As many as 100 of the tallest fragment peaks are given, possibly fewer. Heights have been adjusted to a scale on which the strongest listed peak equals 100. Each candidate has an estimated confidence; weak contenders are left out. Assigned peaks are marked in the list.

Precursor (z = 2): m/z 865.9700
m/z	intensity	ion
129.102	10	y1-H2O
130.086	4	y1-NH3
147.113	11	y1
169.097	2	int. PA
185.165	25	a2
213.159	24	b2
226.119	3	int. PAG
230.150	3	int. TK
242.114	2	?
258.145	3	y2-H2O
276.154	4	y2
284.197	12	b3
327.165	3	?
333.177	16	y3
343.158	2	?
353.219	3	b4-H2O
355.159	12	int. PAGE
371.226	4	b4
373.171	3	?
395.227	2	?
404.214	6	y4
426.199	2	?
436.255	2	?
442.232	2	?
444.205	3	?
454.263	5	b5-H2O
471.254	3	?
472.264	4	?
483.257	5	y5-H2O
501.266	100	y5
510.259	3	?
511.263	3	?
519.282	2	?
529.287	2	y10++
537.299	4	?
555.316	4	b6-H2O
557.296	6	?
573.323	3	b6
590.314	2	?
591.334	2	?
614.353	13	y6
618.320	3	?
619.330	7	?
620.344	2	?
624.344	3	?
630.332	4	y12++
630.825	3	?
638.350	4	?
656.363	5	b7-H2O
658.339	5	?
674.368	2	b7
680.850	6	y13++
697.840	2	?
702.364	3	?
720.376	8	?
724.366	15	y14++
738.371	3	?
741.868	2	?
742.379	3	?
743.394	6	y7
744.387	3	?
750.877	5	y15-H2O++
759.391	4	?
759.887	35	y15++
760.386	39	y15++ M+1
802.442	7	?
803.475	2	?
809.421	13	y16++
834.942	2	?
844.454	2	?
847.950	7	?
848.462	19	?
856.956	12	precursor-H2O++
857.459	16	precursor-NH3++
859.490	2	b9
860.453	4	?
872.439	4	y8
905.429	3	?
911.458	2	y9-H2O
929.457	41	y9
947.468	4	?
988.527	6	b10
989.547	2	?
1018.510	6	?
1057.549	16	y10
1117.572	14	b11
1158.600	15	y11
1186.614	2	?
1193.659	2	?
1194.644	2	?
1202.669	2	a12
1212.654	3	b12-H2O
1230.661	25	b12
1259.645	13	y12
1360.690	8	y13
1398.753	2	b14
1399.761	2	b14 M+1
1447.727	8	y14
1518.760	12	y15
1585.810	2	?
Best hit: IVASTTTKGEEIPAGEK 0.90
PTMs: none; Elemental formula: C74H127N19O28; Monoisotopic mass: 1729.9098 Da; Mass error: +9.0 ppm; Share of listed intensity explained: 78%; Bonds covered: 16 of 16; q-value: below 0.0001; Protein: Glycoside hydrolase family 2 sugar binding (Amuc_0290, B2UMS6); Taxon: Akkermansia muciniphila

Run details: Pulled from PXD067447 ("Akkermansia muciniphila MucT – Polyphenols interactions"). This one is from Akkermansia muciniphila ATCC BAA-835. Sample details: strain: MucT (ATCC BAA-835); material: cells; medium: basal medium; treatment: vehicle control; time: 12 h. Proteins were subjected to digestion with trypsin. Fragment spectra were generated by HCD and measured on Orbitrap Exploris 480.